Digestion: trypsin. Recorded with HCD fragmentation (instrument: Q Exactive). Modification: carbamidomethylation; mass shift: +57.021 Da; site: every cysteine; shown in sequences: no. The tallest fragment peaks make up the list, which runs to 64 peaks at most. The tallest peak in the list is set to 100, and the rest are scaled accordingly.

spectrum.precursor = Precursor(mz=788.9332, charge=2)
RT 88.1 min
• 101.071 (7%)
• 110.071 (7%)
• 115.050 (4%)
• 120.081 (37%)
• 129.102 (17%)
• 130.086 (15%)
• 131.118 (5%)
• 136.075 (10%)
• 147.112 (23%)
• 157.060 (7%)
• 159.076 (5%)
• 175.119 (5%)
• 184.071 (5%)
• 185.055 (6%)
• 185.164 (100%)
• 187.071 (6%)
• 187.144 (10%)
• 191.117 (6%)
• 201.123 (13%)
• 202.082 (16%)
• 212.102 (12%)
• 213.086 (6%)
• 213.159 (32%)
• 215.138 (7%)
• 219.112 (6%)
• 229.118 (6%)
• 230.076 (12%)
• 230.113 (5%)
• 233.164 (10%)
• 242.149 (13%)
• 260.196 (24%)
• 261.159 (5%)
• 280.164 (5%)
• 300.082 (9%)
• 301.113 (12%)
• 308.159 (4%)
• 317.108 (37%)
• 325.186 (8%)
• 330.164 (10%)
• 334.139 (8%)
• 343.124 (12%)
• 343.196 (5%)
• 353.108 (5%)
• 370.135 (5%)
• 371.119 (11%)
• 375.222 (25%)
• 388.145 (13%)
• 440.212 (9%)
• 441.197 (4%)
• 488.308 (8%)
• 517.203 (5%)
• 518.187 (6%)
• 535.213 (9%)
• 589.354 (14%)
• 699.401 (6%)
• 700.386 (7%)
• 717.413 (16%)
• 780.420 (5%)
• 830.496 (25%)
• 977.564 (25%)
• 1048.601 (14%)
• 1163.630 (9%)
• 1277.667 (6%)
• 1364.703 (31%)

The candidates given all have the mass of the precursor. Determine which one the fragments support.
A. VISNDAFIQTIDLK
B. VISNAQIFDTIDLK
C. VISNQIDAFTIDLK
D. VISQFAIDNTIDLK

It's A: VISNDAFIQTIDLK.

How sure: secure
Annotation: imm. Q at 101.071 | imm. F at 120.081 | y(1)-H2O at 129.102 | y(1)-NH3 at 130.086 | y(1) at 147.112 | int(DA-CO) at 159.076 | int(SN-H2O) at 184.071 | a(2) at 185.164 | int(DA) at 187.071 | int(TI-CO) at 187.144 | int(AF-CO) at 191.117 | int(IS) at 201.123 | int(SN) at 202.082 | int(QT-H2O) at 212.102 | b(2) at 213.159 | int(TI) at 215.138 | int(AF) at 219.112 | int(ID) at 229.118 | int(ND) at 230.076 | int(QT) at 230.113 | int(FI-CO) at 233.164 | int(IQ) at 242.149 | y(2) at 260.196 | int(FI) at 261.159 | int(NDA) at 301.113 | int(SND) at 317.108 | int(IQT-H2O) at 325.186 | int(TID) at 330.164 | int(DAF) at 334.139 | int(IQT) at 343.196 | y(3) at 375.222 | int(SNDA) at 388.145 | y(4) at 488.308 | y(5) at 589.354 | y(6)-H2O at 699.401 | y(6)-NH3 at 700.386 | y(6) at 717.413 | precursor-NH3++ at 780.420 | y(7) at 830.496 | y(8) at 977.564 | y(9) at 1048.601 | y(10) at 1163.630 | y(11) at 1277.667 | y(12) at 1364.703